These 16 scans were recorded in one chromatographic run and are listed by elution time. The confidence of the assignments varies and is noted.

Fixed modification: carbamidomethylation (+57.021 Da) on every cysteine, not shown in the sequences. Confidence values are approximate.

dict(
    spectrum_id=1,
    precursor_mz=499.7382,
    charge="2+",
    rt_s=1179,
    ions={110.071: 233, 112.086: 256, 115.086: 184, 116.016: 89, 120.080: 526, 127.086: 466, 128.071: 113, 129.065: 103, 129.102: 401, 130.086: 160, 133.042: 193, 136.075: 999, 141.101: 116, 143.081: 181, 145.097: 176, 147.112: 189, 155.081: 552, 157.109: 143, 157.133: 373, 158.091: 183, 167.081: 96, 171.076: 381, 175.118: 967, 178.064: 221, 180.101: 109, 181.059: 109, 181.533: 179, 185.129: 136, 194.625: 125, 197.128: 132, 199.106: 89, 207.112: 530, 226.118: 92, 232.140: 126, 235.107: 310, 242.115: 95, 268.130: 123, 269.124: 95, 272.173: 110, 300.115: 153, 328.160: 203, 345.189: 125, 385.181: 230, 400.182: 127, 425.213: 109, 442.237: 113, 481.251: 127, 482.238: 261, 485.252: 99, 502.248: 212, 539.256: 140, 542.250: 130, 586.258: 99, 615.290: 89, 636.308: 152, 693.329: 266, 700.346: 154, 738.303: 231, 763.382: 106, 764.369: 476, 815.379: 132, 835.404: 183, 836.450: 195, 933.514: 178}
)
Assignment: no peptide assigned

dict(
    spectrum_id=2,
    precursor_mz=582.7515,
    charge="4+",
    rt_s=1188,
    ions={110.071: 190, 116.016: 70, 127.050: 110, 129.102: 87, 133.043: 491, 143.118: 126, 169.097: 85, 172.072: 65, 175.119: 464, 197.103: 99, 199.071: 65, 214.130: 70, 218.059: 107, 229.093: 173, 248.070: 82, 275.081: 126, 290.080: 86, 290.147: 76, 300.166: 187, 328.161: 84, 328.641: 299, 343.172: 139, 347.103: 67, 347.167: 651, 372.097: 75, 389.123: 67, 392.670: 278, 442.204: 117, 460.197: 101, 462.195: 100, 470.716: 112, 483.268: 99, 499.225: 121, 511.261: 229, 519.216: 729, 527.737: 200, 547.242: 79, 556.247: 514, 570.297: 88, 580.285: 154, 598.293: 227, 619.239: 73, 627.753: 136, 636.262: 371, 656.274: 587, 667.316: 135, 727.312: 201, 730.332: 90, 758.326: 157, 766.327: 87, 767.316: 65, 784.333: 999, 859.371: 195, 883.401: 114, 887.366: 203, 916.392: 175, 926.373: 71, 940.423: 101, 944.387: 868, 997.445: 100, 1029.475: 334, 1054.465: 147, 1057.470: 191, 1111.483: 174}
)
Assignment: GREPASCEGLCGGGGVGAHGDGDR (prob. 0.99)
Chemical formula: C89H142N34O36S2
Interpreted peaks: 784.333 (y8) | 944.387 (b9) | 519.216 (y5) | 347.167 (y3) | 656.274 (y6) | 556.247 (y13^2) | 133.043 (C(cam) immonium) | 175.119 (y1) | 636.262 (y14^2) | 1029.475 (a10) | 328.641 (y6^2) | 392.670 (y8^2) | 511.261 (b5) | 598.293 (b6) | 887.366 (b8) | 727.312 (y7) | 527.737 (y12^2) | 859.371 (a8) | 1057.470 (b10) | 110.071 (H immonium) | 916.392 (a9) | 1111.483 (y13) | 229.093 (internal GGGG) | 758.326 (b7) | 580.285 (b6-H2O) | 1054.465 (y12) | 343.172 (b3) | 627.753 (y14-NH3^2) | 275.081 (internal CGG) | 499.225 (y11^2) | 442.204 (y9^2) | 883.401 (y9) | 470.716 (y10^2) | 218.059 (internal CG) | 940.423 (y10) | 997.445 (y11) | 462.195 (y4) | 483.268 (a5) | 197.103 (b2-NH3) | 730.332 (a7) | 570.297 (a6) | 766.327 (y8-H2O) | 290.080 (internal CE) | 169.097 (internal PA) | 248.070 (internal SC) | 547.242 (y13-H2O^2) | 290.147 (y2) | 926.373 (b9-H2O) | 214.130 (b2) | 347.103 (internal CEG) | 172.072 (internal GGG)

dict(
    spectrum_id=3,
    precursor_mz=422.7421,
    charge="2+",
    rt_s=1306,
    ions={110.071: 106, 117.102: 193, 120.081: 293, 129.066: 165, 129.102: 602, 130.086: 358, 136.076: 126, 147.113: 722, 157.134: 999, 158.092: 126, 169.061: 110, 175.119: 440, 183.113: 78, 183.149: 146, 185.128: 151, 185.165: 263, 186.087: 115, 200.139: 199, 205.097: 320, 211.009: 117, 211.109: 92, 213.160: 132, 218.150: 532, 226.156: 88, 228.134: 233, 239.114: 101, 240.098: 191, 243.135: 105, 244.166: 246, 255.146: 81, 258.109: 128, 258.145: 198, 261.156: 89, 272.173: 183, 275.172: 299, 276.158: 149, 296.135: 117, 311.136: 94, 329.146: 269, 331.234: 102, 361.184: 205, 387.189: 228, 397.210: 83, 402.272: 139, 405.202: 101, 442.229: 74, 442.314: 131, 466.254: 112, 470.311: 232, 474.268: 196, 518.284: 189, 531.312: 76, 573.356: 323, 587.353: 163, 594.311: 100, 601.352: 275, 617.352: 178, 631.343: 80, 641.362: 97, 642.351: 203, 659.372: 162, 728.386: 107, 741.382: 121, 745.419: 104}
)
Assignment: VQVLEEK (prob. 0.95)
Chemical formula: C37H65N9O13
Interpreted peaks: 147.113 (y1) | 129.102 (y1-H2O) | 130.086 (y1-NH3) | 228.134 (b2) | 387.189 (y3-H2O) | 200.139 (a2) | 258.145 (y2-H2O) | 518.284 (y4) | 617.352 (y5) | 276.158 (y2) | 728.386 (y6-NH3) | 745.419 (y6) | 405.202 (y3) | 211.109 (b2-NH3)

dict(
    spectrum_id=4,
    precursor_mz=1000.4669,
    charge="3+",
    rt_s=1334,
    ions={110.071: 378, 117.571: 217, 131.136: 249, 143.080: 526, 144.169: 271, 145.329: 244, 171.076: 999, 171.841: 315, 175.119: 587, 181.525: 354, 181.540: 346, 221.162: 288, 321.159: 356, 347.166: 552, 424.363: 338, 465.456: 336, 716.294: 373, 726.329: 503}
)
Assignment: not identified

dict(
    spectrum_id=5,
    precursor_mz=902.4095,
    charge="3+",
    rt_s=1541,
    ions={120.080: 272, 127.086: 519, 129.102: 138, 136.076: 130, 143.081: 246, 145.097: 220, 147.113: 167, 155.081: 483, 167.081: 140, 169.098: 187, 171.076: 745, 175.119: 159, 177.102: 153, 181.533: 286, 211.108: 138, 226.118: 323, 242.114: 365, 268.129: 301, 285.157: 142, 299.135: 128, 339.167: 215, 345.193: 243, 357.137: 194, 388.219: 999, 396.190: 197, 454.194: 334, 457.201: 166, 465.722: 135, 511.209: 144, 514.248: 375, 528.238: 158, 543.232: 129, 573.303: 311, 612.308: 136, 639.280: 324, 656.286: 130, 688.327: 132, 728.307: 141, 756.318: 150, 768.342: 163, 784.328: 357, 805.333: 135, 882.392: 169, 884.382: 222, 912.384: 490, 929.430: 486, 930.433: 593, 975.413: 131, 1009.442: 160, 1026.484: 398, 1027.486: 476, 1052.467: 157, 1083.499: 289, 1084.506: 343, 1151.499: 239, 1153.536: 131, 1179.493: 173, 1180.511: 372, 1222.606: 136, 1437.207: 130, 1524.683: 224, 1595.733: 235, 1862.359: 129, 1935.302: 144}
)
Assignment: not identified

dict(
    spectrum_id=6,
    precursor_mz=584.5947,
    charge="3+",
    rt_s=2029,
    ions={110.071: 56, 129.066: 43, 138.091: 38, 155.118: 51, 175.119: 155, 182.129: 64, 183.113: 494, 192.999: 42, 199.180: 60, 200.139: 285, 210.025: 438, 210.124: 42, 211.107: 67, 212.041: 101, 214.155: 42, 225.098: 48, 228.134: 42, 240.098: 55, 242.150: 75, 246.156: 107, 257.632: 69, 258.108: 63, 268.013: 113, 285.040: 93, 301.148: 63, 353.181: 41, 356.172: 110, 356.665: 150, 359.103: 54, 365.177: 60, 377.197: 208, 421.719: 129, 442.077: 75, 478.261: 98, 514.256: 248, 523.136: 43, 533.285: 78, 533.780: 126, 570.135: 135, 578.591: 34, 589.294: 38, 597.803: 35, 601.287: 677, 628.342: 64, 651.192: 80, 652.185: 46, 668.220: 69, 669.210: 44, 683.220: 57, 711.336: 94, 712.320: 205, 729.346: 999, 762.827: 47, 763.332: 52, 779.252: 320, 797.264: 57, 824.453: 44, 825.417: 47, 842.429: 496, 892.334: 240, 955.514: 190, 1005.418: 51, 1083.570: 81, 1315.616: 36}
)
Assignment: not identified

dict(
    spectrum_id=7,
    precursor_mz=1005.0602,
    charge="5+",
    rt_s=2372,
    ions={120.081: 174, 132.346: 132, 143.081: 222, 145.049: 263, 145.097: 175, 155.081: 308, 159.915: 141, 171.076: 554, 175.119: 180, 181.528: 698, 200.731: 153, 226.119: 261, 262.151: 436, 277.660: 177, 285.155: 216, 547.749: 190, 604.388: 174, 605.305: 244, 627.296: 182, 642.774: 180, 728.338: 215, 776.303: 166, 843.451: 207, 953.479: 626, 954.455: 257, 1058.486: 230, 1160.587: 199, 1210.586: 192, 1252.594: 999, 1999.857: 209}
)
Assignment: unidentified

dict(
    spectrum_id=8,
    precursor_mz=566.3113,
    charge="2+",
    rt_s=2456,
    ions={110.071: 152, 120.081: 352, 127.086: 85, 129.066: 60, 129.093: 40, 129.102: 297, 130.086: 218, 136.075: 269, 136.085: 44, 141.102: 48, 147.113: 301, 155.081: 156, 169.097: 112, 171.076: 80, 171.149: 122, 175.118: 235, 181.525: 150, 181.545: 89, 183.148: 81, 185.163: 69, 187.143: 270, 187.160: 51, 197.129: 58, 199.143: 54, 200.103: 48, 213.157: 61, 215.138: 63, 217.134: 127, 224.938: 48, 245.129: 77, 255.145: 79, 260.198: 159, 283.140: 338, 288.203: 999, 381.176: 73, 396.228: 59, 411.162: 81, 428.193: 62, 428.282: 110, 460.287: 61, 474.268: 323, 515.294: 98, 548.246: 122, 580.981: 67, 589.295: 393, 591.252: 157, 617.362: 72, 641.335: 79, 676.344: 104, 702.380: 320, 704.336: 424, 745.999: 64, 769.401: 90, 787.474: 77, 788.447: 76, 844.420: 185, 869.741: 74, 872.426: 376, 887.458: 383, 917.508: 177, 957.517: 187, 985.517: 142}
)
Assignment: unassigned

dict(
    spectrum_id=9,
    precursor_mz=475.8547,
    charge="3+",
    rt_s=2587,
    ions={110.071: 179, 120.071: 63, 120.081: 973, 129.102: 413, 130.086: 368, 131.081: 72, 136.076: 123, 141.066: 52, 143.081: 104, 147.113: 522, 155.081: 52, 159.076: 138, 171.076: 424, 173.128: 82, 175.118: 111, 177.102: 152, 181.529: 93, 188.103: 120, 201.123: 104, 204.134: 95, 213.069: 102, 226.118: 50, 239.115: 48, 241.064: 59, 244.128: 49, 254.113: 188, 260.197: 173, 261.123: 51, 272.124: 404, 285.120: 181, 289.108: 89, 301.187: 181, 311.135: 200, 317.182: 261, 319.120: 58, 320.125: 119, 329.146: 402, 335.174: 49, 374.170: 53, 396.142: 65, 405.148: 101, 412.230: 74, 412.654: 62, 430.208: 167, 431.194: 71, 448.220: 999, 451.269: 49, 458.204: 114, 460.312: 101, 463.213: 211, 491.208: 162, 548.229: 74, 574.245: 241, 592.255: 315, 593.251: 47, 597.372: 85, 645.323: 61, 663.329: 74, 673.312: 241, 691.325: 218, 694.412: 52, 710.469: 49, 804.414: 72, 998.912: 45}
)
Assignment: no peptide assigned

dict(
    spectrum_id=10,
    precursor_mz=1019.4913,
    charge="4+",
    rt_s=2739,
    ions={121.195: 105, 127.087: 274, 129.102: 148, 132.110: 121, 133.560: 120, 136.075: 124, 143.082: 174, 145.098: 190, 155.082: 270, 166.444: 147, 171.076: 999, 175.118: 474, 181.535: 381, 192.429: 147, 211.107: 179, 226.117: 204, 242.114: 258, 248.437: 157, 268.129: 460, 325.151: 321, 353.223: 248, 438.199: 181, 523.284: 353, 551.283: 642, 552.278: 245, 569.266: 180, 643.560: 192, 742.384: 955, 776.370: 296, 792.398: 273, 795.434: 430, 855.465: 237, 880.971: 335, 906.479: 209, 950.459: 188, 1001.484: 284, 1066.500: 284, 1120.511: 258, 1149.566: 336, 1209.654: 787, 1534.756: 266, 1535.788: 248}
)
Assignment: not identified

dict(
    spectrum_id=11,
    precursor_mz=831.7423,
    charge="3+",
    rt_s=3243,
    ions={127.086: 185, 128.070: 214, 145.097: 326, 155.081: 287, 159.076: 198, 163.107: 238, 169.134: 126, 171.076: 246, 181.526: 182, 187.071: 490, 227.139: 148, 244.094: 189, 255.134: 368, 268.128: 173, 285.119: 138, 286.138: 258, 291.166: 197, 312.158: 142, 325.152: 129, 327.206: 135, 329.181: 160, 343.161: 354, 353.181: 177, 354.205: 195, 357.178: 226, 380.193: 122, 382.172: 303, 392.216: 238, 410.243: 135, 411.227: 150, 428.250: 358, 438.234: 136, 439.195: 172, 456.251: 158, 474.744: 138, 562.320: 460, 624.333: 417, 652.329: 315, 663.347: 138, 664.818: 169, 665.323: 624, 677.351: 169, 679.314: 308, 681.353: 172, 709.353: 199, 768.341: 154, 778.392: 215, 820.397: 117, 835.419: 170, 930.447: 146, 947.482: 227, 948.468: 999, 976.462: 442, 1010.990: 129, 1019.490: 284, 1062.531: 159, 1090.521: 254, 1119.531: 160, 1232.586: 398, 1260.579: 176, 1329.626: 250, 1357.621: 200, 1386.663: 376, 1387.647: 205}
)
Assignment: unassigned

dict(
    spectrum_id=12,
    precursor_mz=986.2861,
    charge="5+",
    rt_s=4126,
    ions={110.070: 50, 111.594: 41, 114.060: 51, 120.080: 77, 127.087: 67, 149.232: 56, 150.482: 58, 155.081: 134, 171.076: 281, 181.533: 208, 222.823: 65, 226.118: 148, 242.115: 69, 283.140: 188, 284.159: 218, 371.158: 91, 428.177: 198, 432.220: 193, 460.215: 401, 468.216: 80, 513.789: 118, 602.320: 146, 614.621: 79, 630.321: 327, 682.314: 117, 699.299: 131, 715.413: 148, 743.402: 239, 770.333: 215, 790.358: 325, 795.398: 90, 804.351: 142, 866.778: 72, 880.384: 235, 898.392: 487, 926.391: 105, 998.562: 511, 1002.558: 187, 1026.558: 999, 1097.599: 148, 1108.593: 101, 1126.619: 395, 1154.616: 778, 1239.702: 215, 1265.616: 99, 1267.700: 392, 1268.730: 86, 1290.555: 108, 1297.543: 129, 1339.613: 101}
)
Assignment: unassigned

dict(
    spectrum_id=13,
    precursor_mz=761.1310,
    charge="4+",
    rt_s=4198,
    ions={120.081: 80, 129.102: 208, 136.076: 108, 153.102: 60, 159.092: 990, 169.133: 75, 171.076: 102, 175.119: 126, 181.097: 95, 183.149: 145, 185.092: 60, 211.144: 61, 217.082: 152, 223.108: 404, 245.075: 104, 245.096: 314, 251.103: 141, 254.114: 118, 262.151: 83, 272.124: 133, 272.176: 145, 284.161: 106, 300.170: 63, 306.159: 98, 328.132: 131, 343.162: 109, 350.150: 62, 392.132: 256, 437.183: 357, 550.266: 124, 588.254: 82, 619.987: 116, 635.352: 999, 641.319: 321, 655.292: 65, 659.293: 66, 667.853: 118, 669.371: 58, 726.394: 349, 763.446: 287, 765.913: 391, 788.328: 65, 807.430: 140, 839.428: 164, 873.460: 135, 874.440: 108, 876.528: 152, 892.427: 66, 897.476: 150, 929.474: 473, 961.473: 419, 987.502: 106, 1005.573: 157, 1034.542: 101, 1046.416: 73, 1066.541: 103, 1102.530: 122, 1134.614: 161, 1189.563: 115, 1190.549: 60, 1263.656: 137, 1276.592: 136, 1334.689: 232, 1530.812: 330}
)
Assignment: SYWLSTTAPLPM[Oxidation]M[Oxidation]PVAEEEIKPYISR (prob. 0.99)
Chemical formula: C138H213N31O42S2
Interpreted peaks: 635.352 (y5) | 159.092 (W immonium) | 929.474 (y16-CH4SO^2) | 961.473 (y16^2) | 223.108 (a2) | 765.913 (y13^2) | 437.183 (b3) | 1530.812 (y13) | 641.319 (y16^3) | 245.096 (internal PM[Oxidation]) | 763.446 (y6) | 392.132 (internal PM[Oxidation]M[Oxidation]) | 1334.689 (y11) | 839.428 (y14^2) | 1134.614 (y9) | 1005.573 (y8) | 876.528 (y7) | 183.149 (internal PL-CO) | 272.176 (internal WL-CO) | 251.103 (b2) | 807.430 (y14-CH4SO^2) | 1263.656 (y10) | 175.119 (y1) | 550.266 (b4) | 667.853 (y11^2) | 136.076 (Y immonium) | 1066.541 (y18^2) | 1034.542 (y18-CH4SO^2) | 262.151 (y2) | 588.254 (internal PM[Oxidation]M[Oxidation]PV) | 892.427 (b8-H2O) | 659.293 (internal PM[Oxidation]M[Oxidation]PVA) | 655.292 (internal PVAEEE) | 300.170 (internal WL) | 350.150 (internal YW) | 211.144 (internal PL)

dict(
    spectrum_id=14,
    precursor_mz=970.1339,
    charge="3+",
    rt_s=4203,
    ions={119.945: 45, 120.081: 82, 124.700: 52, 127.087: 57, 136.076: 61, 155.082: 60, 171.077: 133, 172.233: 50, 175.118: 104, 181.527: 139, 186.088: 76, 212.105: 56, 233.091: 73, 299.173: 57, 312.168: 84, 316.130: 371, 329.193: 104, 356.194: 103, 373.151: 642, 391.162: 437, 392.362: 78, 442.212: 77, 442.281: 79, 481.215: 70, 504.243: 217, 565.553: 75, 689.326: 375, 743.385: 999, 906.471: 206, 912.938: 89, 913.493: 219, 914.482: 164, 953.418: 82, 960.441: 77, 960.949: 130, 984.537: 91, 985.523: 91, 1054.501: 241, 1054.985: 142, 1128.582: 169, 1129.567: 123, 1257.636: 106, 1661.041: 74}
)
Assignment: LPFLDSQTGVAQNNCYIWMEKTHR (prob. 0.55)
Interpreted peaks: 1054.501 (y17^2) | 1129.567 (b11) | 1257.636 (b12) | 175.118 (y1) | 120.081 (F immonium) | 136.076 (Y immonium)

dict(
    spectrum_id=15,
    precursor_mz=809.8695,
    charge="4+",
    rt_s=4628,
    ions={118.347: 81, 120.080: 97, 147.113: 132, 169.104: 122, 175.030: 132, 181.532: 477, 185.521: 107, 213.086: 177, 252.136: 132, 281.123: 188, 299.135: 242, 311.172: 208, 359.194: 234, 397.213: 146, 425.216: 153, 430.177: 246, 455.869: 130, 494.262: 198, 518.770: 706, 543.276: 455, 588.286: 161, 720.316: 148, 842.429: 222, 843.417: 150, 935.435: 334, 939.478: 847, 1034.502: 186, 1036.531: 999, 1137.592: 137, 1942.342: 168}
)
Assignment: NPVNYFAEVEQM[Oxidation]AFDPSNMPPGIEPSPDK (prob. 0.50); or NPVNYFAEVEQMAFDPSNM[Oxidation]PPGIEPSPDK (prob. 0.40)
Interpreted peaks, taking the likeliest candidate: 1036.531 (y10) | 939.478 (y9) | 518.770 (y10^2) | 543.276 (y5) | 935.435 (b8) | 430.177 (internal PSNM) | 299.135 (internal PSN) | 359.194 (y3) | 842.429 (y8) | 311.172 (b3) | 494.262 (internal PPGIE) | 281.123 (internal PSN-H2O) | 1034.502 (b9) | 213.086 (internal DP) | 588.286 (b5) | 425.216 (b4) | 252.136 (internal PPG) | 147.113 (y1) | 120.080 (F immonium)

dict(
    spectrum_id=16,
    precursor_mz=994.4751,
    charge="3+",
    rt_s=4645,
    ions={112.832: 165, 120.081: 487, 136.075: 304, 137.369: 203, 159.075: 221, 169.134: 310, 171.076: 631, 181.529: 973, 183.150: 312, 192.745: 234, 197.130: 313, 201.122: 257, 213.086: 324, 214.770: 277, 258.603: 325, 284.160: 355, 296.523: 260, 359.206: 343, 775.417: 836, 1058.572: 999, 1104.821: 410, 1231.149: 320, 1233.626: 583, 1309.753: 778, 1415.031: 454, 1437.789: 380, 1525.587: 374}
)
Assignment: no reliable match

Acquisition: The sample comes from Mus musculus. Enzymatic digestion was performed using trypsin. The spectra come from LTQ Orbitrap Elite, and fragmentation was by HCD.